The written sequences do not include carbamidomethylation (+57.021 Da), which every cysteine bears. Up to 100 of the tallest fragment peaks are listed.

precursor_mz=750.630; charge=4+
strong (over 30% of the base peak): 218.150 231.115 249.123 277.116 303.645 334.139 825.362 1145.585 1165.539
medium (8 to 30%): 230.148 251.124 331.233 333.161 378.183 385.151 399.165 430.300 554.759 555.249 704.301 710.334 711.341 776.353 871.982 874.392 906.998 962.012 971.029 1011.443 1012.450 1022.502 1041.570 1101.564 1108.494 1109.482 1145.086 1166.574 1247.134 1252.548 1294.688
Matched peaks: 231.115 -> b2; 334.139 -> internal FEG; 218.150 -> y2; 1145.585 -> y20²⁺+i; 1294.688 -> y11; 331.233 -> y3; 1145.086 -> y20²⁺; 378.183 -> b3; 1166.574 -> y10; 962.012 -> y17-H2O²⁺; 906.998 -> y16²⁺; 971.029 -> y17²⁺; 1247.134 -> y22²⁺; 1101.564 -> y19²⁺; 430.300 -> y4
Candidates:
- VMFEGFSNFQAFATKKEEYTN[Deamidated]VVIAK (prob. 0.75)
Precursor neutral mass: 2998.491 Da

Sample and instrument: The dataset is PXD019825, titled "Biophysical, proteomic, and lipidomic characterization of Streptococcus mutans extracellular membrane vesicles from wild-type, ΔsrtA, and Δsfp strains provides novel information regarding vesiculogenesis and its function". Derived from Streptococcus mutans serotype C. Sample conditions: material: cytoplasmic membrane; medium: Terleckyj defined medium; genotype: sfp deletion. The protease here was trypsin. The measurements were made on Q Exactive HF.